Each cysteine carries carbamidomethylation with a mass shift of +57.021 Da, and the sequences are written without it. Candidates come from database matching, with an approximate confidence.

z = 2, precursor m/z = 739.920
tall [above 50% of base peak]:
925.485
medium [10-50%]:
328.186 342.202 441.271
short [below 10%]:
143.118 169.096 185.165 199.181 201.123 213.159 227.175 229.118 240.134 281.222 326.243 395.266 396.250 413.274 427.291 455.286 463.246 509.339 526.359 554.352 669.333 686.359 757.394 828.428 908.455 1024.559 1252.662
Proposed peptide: LLDLVPAAPAQQSR (prob. 99%)
Modified residues: none | Formula: C65H111N19O20 | Share of listed intensity explained: 95% | Protein: Oxidoreductase,beta-subunit (FRAAL1050, Q0RRV0) | Species: Frankia alni | Measured neutral mass: 1477.825 Da
Interpreted peaks: 169.096 is int(PA), 185.165 is int(LV-CO), 199.181 is a2, 201.123 is int(LD-CO), 213.159 is int(LV), 227.175 is b2, 229.118 is int(LD), 240.134 is int(PAA), 328.186 is int(DLV), 342.202 is b3, 427.291 is a4, 441.271 is int(LDLV), 455.286 is b4, 463.246 is y9²⁺, 526.359 is a5, 554.352 is b5, 669.333 is y6-NH3, 686.359 is y6, 757.394 is y7, 828.428 is y8, 908.455 is y9-NH3, 925.485 is y9, 1024.559 is y10, 1252.662 is y12

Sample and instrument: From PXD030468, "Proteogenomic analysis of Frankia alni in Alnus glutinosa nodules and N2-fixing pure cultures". Taxonomy: Frankia alni. Sample conditions: strain: ACN14a. Proteins were digested with trypsin. The experiment used Q Exactive HF as its mass spectrometer.